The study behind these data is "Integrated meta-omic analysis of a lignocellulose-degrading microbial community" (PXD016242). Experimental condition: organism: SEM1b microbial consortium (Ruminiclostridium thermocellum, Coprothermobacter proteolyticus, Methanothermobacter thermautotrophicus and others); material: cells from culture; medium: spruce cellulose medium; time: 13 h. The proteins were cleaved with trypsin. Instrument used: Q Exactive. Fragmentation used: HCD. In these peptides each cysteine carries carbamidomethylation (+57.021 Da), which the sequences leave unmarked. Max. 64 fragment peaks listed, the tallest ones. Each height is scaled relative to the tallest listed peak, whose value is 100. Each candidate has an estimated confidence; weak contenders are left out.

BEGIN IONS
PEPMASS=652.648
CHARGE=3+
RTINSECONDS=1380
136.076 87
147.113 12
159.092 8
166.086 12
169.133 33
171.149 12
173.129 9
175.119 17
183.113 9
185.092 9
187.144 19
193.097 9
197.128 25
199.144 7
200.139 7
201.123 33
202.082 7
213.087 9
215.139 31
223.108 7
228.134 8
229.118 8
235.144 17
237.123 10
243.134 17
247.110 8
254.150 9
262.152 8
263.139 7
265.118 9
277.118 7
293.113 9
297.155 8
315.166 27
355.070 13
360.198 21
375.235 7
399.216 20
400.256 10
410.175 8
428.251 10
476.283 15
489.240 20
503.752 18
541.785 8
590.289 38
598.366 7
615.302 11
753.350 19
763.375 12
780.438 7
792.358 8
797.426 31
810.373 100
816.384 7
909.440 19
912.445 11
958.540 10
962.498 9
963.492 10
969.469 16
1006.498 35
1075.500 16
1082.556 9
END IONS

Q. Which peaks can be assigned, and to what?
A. 175.119 (y_1 +R) | 360.198 (y_3 +QG) | 489.240 (y_4 +E) | 590.289 (y_5 +T) | 753.350 (y_6 +Y) | 810.373 (y_7 +G) | 909.440 (y_8 +V) | 1006.498 (y_9 +P) | 503.752 (y_9^2) | 201.123 (b_2 +IS) | 315.166 (b_3 +N) | 428.251 (b_4 +I) | 792.358 (y_7-H2O) | 183.113 (b_2-H2O) | 297.155 (b_3-H2O) | 173.129 (a_2) | 400.256 (a_4) | 169.133 (PV-CO internal) | 197.128 (PV internal) | 200.139 (NI-CO internal) | 202.082 (SN internal) | 228.134 (NI internal) | 237.123 (YT-CO internal) | 247.110 (YT-H2O internal) | 254.150 (PVG internal) | 265.118 (YT internal) | 293.113 (YE internal) | 136.076 (Imm-Y)

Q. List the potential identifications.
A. ISNIYETEPVGYTEQGR, probability 99%

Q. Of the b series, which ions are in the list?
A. b2, b3 and b4.

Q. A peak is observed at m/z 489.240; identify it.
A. Peak at m/z 489.240, assigned y_4: the last 4 residues (EQGR), charge 1+.

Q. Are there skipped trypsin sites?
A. Count: 0.